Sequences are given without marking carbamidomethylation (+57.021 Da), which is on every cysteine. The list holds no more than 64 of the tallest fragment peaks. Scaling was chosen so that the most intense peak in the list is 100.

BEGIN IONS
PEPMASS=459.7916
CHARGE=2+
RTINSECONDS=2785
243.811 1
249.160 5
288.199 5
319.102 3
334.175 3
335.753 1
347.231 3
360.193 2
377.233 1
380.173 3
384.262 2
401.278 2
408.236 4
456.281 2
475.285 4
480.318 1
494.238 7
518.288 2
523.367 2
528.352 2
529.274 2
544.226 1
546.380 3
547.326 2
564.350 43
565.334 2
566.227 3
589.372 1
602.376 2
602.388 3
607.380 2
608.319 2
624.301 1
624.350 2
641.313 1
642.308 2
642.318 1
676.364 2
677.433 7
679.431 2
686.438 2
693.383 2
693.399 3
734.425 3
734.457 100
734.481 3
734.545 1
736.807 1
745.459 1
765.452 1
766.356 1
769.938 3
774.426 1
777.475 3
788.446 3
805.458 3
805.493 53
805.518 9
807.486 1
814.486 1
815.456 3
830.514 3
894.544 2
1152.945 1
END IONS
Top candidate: LAGLYIIR
How sure: confident, 99%
Mods: none
Theoretical neutral mass: 917.5698 Da
Mass error: -1.3 ppm
Intensity explained: 62%
Bonds covered: 5 of 7
Protein match: Uncharacterized protein (NEF87_004032, A0ABY6HW54)
Organism: Candidatus Lokiarchaeum
Precursor neutral mass: 917.569 Da
Residues whose order the peaks leave open: Y5-I6, I7-R8
Labelled peaks:
* 288.199 = y2+
* 334.175 = int(GLY)
* 384.262 = y3-NH3+
* 547.326 = y4-NH3+
* 564.350 = y4+
* 677.433 = y5+
* 734.457 = y6+
* 805.493 = y7+

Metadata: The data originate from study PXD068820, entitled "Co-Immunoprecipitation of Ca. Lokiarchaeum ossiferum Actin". The biological source of the sample is Candidatus Lokiarchaeum ossiferum. The study asks which proteins interact with the archaeal actin homologue (Lokiactin) in the Asgard archaeon Candidatus Lokiarchaeum ossiferum, as part of work on actin-dependent protrusion dynamics and crawling motility. Formaldehyde-crosslinked enrichment cultures were lysed, and Lokiactin complexes were immunoprecipitated with an anti-Lokiactin antibody, with IgG beads as the negative control, in replicate pull-downs. The sample: material: formaldehyde-crosslinked cell lysate; treatment: anti-Lokiactin antibody pull-down; extract: immunoprecipitation, on-bead digest. Proteins were cut into peptides with trypsin. Data acquired on timsTOF HT.